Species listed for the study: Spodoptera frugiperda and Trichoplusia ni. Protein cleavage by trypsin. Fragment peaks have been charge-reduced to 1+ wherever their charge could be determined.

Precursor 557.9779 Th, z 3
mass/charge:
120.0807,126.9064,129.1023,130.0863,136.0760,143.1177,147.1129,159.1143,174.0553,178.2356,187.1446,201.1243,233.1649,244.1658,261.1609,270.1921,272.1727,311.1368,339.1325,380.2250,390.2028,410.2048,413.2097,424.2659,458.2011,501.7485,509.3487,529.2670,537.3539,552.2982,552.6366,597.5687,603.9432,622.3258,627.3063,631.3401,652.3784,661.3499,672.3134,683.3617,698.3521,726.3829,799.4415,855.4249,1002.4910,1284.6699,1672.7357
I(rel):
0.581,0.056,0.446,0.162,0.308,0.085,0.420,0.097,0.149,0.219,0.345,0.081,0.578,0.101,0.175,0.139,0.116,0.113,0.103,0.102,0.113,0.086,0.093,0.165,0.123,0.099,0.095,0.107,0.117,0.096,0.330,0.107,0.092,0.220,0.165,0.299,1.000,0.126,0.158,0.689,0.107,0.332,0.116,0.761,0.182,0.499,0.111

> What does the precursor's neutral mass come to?
The neutral mass is 1670.912 Da, from (m/z − 1.00728) × 3.

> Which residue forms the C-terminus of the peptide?
Lysine, symbol K.

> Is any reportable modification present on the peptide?
Nope.

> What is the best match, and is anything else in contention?
RLPGIDFNKQDQLK
Estimated confidence: 0.99

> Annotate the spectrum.
Imm-F	120.0807
y1-H2O	129.1023
y1-NH3	130.0863
y1	147.1129
b2	270.1921
y6 2+	380.2250
b4	424.2659
b5	537.3539
p-NH3 3+	552.2982
y5	631.3401
b6	652.3784
b12-NH3 2+	698.3521
b7	799.4415
b11	1284.6699

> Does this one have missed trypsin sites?
missed=2; after R1 and K9.

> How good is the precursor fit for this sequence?
Error +0.9 ppm vs. calculated m/z 557.9774.

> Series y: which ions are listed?
y1, y5 and y6.

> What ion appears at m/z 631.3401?
The ion y5 gives the peak at m/z 631.3401; it corresponds to the last 5 residues (QDQLK), charge 1+.